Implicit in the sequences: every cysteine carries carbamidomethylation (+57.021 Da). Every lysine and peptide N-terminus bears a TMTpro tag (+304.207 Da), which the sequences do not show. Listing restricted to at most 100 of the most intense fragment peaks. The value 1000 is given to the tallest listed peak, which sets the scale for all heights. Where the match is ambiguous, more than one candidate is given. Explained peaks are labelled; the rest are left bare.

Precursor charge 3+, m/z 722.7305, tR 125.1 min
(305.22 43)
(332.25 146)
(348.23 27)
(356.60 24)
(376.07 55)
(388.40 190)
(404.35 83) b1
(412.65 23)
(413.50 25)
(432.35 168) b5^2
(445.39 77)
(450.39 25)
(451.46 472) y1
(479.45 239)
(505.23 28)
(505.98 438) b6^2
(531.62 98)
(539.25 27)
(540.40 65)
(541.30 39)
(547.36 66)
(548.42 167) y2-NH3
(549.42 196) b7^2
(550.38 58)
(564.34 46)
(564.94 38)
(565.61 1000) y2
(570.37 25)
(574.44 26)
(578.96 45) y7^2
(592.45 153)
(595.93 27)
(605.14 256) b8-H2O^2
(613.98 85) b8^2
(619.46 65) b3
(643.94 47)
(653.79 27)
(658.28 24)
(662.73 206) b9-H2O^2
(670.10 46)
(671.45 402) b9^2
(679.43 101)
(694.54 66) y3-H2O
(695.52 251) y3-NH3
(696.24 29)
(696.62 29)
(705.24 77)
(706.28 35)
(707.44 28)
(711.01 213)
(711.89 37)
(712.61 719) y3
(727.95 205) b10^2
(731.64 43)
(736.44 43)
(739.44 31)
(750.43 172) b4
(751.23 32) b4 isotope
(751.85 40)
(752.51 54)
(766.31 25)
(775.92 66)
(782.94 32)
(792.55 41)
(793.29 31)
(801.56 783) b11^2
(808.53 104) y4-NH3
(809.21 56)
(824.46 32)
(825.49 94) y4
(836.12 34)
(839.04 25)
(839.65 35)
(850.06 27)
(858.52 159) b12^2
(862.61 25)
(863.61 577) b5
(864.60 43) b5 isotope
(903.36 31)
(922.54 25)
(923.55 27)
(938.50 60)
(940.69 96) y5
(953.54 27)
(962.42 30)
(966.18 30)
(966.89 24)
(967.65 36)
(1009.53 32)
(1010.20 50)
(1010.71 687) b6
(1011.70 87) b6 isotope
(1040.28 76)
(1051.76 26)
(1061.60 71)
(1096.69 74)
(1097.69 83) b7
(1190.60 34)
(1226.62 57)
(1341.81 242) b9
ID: VTNMLFSEDLFNK
Probability: 99%
Alternatives: none found
Molecular formula: C86[13C]14H158N18[15N]4O28S; Monoisotopic mass: 2165.1688 Da; Precursor mass error: +0.4 ppm; Cleavages seen: 11 of 12; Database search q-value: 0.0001; Observed mass: 2165.170 Da; Order not shown by the fragments: T2-N3

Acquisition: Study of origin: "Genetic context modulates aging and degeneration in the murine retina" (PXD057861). The sample under study is from Mus musculus. Half retinas extracted in methanol:acetonitrile:water, protein pellets resolubilized, reduced, alkylated, trypsin digested, C18 cleaned, TMTpro 16-plex labelled with pooled carrier; nanoLC 180 min on Orbitrap Eclipse with FAIMS, SPS MS3 real-time search, positive mode. Protease for the digest: trypsin. The instrument in this experiment was Orbitrap Eclipse; ions were fragmented by CID. Fragments were measured at unit resolution, so match them within 0.5 m/z.